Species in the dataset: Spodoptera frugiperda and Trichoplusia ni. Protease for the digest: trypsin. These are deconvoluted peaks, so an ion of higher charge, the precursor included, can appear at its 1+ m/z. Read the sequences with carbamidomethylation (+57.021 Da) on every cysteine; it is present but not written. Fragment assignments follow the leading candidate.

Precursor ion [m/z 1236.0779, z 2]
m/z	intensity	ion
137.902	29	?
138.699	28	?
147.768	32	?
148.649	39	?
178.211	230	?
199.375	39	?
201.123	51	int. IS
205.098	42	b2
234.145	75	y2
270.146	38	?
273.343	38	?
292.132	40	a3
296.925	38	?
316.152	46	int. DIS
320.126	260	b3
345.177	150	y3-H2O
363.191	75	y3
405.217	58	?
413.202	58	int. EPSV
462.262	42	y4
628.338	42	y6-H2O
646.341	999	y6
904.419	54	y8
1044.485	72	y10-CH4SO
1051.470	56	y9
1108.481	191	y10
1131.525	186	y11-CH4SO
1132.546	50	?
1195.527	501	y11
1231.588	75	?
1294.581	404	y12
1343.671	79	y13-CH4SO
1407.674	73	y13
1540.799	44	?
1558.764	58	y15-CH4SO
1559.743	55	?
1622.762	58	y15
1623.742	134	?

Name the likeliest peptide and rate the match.
GFDISSLESQIVSGM[+15.9949]EEPSVESK
Reliability: 99%
Close rivals: none

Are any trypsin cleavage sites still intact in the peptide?
Zero.

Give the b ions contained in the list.
b2 and b3.

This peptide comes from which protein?
Protein lava lamp-like (LOC113508037, A0A7E5X0V2, Trichoplusia ni), residues 1846 to 1868.